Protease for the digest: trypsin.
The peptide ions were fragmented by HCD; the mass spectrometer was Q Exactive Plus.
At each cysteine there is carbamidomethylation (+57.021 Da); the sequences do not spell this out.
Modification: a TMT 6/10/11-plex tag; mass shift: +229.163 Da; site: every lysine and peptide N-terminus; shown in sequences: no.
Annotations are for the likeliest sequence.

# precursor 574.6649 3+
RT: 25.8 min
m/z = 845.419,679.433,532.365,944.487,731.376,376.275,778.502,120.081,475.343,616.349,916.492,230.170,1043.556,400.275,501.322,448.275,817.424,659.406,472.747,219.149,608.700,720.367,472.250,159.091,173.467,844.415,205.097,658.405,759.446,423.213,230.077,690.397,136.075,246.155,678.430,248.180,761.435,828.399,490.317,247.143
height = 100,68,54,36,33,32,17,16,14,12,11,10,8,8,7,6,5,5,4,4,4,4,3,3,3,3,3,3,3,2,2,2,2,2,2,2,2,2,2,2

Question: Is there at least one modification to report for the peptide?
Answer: No.

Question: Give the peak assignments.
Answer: 376.275 y1; 475.343 y2; 532.365 y3; 679.433 y4; 778.502 y5; 400.275 b2; 501.322 b3; 616.349 b4; 731.376 b5; 845.419 b6; 944.487 b7; 1043.556 b8; 828.399 b6-NH3; 817.424 a6; 916.492 a7; 205.097 int(FG); 219.149 int(VF-CO); 230.077 int(DN); 247.143 int(VF); 120.081 immonium F; 230.170 intact tag

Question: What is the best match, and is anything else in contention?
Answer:
1. GITDDNVVFGVK [0.99]